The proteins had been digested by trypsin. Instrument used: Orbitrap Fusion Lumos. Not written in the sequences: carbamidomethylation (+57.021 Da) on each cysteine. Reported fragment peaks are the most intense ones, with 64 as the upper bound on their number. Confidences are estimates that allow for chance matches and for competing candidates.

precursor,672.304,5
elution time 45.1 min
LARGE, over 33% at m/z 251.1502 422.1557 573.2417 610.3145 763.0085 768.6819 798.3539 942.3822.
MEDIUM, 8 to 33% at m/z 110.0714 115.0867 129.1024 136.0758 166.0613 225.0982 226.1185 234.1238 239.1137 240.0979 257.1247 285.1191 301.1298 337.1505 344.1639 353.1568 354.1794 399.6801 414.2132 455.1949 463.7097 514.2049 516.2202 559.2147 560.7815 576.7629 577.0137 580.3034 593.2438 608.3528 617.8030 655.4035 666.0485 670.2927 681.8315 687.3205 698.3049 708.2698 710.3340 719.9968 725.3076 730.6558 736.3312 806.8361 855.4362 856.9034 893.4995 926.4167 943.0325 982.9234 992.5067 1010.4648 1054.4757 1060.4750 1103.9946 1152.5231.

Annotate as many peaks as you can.
* 285.1191 = y2
* 593.2438 = y5
* 708.2698 = y6
* 942.3822 = y8
* 725.3076 = y12^2
* 806.8361 = y13^2
* 1103.9946 = y18^2
* 736.3312 = y18^3
* 1152.5231 = y19^2
* 768.6819 = y19^3
* 225.0982 = b2
* 353.1568 = b3
* 516.2202 = b4
* 573.2417 = b5
* 670.2927 = b6
* 798.3539 = b7
* 399.6801 = b7^2
* 926.4167 = b8
* 463.7097 = b8^2
* 1054.4757 = b9
* 982.9234 = y16-17^2
* 455.1949 = b8-17^2
* 226.1185 = internal PQ
* 257.1247 = internal QQ
* 301.1298 = internal YH
* 354.1794 = internal PQQ
* 110.0714 = imm(H)
* 136.0758 = imm(Y)

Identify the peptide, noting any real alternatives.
{"SHQYGPQQQPPQQLQYHQNQPHDGHNHE": "confident"}

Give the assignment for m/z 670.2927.
The peak at m/z 670.2927 comes from b6, that is, the first 6 residues (SHQYGP), charge 1+.

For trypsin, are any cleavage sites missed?
None present.